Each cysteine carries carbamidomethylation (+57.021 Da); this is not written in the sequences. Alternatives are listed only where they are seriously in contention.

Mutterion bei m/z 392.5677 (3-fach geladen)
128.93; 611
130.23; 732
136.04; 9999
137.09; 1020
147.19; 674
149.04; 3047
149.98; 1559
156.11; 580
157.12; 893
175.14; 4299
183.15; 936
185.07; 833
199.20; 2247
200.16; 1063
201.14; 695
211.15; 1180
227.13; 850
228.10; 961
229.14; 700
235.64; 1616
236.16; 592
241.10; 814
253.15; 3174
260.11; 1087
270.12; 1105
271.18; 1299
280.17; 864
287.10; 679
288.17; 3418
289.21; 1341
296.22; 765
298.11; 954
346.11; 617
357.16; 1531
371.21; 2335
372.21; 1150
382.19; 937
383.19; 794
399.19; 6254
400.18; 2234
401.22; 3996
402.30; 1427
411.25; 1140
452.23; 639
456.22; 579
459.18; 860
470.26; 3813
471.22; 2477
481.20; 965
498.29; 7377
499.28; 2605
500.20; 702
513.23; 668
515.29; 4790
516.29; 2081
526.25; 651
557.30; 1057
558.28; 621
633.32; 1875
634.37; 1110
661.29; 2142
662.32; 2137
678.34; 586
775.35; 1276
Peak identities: 175.14 = y1 | 288.17 = y2 | 401.22 = y3 | 515.29 = y4 | 678.34 = y5 | 270.12 = b2 | 399.19 = b3 | 498.29 = b4 | 661.29 = b5 | 775.35 = b6 | 157.12 = y1-H2O | 271.18 = y2-NH3 | 253.15 = b2-NH3 | 382.19 = b3-NH3 | 371.21 = a3 | 136.04 = Imm-Y | 400.18 = b3+i | 402.30 = y3+i | 499.28 = b4+i | 516.29 = y4+i
Possible identities:
1. LREVYNLIR [0.99]
Bond coverage: 7 of 8
Organism: Trichodesmium erythraeum
Neutral mass: 1174.681 Da

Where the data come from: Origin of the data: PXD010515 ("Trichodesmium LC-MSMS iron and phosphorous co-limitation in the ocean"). Sample from Trichodesmium erythraeum IMS101. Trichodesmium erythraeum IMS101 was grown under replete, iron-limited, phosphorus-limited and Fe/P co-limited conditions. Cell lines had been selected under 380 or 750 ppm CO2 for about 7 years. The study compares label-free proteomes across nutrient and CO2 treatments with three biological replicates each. Sample details: strain: IMS101. Enzymatic digestion was performed using trypsin. Data acquired on Orbitrap Fusion. Fragment masses are of low resolution, good to about 0.5 m/z.